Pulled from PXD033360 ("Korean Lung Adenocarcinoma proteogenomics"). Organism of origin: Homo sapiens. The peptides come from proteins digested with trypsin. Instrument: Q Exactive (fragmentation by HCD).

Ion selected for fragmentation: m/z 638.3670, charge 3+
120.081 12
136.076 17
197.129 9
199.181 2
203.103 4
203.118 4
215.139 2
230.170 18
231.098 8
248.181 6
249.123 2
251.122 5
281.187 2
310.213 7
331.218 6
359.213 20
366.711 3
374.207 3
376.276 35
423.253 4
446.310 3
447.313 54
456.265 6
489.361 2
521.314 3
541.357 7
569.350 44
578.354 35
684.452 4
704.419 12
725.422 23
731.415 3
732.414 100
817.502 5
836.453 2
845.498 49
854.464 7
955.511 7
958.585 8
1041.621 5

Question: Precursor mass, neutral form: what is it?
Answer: The calculation (m/z − 1.00728) × 3 returns 1912.079 Da.

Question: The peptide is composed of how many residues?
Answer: Residue count: 12.

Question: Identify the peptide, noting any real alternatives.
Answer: (tmt)-EPIYIITEFMAK(tmt)
P(correct): 99%

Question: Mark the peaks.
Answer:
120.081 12 imm. F
136.076 17 imm. Y
197.129 9 int. IT-H2O
199.181 2 ?
203.103 4 int. TE-CO
203.118 4 ?
215.139 2 int. IT
230.170 18 whole tag
231.098 8 int. TE
248.181 6 ?
249.123 2 ?
251.122 5 ?
281.187 2 ?
310.213 7 ?
331.218 6 a(1)+
359.213 20 b(1)+
366.711 3 ?
374.207 3 int. PIY
376.276 35 y(1)+
423.253 4 ?
446.310 3 ?
447.313 54 y(2)+
456.265 6 b(2)+
489.361 2 ?
521.314 3 ?
541.357 7 a(3)+
569.350 44 b(3)+
578.354 35 y(3)+
684.452 4 ?
704.419 12 a(4)+
725.422 23 y(4)+
731.415 3 ?
732.414 100 b(4)+
817.502 5 a(5)+
836.453 2 y(5)-H2O+
845.498 49 b(5)+
854.464 7 y(5)+
955.511 7 y(6)+
958.585 8 b(6)+
1041.621 5 b(7)-H2O+

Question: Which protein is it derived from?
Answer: Tyrosine-protein kinase HCK (HCK, P08631), residues 327 to 338.

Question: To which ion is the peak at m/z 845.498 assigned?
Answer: For m/z 845.498, the assignment is b(5)+: the first 5 residues (EPIYI), charge 1+.

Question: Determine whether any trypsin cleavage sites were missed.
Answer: None.

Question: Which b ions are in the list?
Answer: b1, b2, b3, b4, b5 and b6.